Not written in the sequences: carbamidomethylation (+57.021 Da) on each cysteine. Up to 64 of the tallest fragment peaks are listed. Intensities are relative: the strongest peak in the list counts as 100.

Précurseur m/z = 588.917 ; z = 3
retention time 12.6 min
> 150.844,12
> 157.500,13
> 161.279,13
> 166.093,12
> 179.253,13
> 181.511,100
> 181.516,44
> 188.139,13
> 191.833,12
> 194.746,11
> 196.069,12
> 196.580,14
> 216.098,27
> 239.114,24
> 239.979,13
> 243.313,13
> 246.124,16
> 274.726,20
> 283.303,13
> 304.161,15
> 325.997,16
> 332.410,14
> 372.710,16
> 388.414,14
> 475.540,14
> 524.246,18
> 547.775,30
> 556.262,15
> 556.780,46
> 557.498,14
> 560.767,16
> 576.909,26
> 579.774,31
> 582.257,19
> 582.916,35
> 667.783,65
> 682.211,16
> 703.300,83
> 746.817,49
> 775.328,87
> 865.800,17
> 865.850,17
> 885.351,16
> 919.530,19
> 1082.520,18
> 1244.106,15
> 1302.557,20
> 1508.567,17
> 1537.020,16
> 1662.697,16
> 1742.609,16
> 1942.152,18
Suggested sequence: SGAGSAGDDGSGRGEAEER
Certainty: probable, 90%
Modifications: none
Calculated mass: 1763.7307 Da
Share of listed intensity explained: 31%
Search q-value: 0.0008
Precursor neutral mass: 1763.729 Da
Order not fixed by the main ion series: S1-A3, G7-D9, G10-E17, E18-R19
Labelled peaks:
216.098: b3
304.161: y2
524.246: y10 2+
582.916: parent-H2O 3+
667.783: y13 2+
703.300: y14 2+
746.817: y15 2+
775.328: y16 2+

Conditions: Sample origin: Chlamydomonas reinhardtii. Conditions of this sample: strain: CC-4422 (dhc1b-3, mt+); genotype: dhc1b-3 temperature-sensitive dynein-2 heavy chain mutant; material: cilia; treatment: 34 °C for 10 hours, in situ DSSO cross-linking; medium: Tris-acetate-phosphate (TAP); extract: DSSO cross-linked peptides, size exclusion chromatography fraction; fraction: SEC B12. The digesting enzyme was trypsin. Instrument for these spectra: Orbitrap Eclipse.